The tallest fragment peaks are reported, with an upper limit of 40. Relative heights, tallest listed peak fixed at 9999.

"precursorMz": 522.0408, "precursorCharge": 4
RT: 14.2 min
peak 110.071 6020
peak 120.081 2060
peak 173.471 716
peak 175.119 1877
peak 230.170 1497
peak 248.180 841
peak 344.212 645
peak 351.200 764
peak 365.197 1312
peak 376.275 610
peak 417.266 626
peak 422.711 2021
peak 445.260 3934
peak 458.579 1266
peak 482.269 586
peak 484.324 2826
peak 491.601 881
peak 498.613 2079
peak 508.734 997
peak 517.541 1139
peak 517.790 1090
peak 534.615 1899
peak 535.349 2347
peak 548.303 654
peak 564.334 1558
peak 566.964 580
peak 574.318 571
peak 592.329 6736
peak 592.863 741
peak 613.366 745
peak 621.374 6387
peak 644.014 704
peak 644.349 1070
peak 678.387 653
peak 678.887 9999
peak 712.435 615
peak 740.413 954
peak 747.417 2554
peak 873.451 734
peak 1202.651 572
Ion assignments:
m/z 175.119: y1+
m/z 484.324: y4+
m/z 613.366: y5+
m/z 712.435: y6+
m/z 535.349: y7++
m/z 592.863: y8++
m/z 621.374: y9++
m/z 678.887: y10++
m/z 747.417: y11++
m/z 498.613: y11+++
m/z 344.212: b1+
m/z 445.260: b2+
m/z 592.329: b3+
m/z 365.197: b4++
m/z 422.711: b5++
m/z 508.734: b7++
m/z 458.579: b8+++
m/z 491.601: b9+++
m/z 534.615: b10+++
m/z 566.964: b11+++
m/z 574.318: b3-H2O+
m/z 417.266: a2+
m/z 564.334: a3+
m/z 517.541: p-H2O++++
m/z 517.790: p-NH3++++
m/z 110.071: imm H
m/z 120.081: imm F
m/z 230.170: tag ion
Proposed sequence: [+229.1629]-NTFHDGDK[+229.1629]VEPIVR (firm)
Formula: C87[13C]8H151N23[15N]2O27
Calculated monoisotopic mass: 2084.1420 Da
Explained intensity: 88%
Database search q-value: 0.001
Source protein: NAD(P)H-dependent D-xylose reductase-like protein (CTHT_0056950, G0SCE7)
Position in protein: 84-97
Organism: Chaetomium thermophilum
Peptide ends: one end was not made by the enzyme

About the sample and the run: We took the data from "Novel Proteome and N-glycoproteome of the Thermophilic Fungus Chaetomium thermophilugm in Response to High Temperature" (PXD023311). In terms of species, the sample is from Thermochaetoides thermophila. Conditions of this sample: strain: CGMCC 3.17990; material: mycelium; medium: CCM medium; time: 3 days growth; temperature: 30, 50 and 55 °C mixed in one TMT set; fraction: 15. Cleavage enzyme: trypsin. Setup: Q Exactive Plus, HCD.